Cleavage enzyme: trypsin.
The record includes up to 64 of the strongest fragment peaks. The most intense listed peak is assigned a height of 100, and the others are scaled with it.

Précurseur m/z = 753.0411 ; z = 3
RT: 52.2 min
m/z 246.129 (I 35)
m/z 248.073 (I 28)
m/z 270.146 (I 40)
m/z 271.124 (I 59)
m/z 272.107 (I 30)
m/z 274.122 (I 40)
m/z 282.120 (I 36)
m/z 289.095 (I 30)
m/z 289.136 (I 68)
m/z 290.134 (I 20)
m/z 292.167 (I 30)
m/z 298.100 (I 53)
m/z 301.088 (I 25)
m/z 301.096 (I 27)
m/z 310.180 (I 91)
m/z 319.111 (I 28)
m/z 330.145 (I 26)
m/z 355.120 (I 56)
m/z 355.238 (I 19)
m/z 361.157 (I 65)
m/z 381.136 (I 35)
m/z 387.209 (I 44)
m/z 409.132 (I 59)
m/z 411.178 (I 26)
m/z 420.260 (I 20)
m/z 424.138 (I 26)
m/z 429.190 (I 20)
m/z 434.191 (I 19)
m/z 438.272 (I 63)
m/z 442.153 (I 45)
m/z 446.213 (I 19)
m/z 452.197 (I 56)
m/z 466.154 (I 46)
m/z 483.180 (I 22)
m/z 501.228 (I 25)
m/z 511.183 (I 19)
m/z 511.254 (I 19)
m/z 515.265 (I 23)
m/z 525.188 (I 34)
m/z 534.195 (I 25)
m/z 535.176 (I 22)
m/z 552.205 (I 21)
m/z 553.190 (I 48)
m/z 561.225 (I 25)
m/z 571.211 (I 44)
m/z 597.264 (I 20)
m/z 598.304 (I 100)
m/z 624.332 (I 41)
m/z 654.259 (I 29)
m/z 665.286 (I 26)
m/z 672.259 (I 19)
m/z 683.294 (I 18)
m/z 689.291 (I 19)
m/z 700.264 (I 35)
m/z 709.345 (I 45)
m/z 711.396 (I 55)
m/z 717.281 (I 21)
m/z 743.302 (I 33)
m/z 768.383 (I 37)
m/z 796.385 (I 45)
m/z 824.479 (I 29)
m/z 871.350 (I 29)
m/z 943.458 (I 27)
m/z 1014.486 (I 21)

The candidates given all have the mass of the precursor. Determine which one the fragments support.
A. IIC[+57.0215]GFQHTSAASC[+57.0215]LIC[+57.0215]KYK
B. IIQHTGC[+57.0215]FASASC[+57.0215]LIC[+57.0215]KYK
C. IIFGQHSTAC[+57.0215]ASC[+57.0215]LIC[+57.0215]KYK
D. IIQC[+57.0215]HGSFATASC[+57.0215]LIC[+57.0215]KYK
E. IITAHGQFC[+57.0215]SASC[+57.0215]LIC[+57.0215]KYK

IIQC[+57.0215]HGSFATASC[+57.0215]LIC[+57.0215]KYK, option D.

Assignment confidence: 99%
Peak labels: 310.18 y2; 438.27 y3; 598.30 y4; 711.40 y5; 824.48 y6; 355.24 b3; 515.27 b4; 709.35 b6; 796.39 b7; 943.46 b8; 1014.49 b9; 292.17 y2-H2O; 282.12 internal HGS; 319.11 internal ASC[+57.0215]; 355.12 internal C[+57.0215]HG; 361.16 internal SC[+57.0215]L; 387.21 internal C[+57.0215]LI; 429.19 internal HGSF; 442.15 internal C[+57.0215]HGS; 452.20 internal C[+57.0215]KY; 483.18 internal QC[+57.0215]HG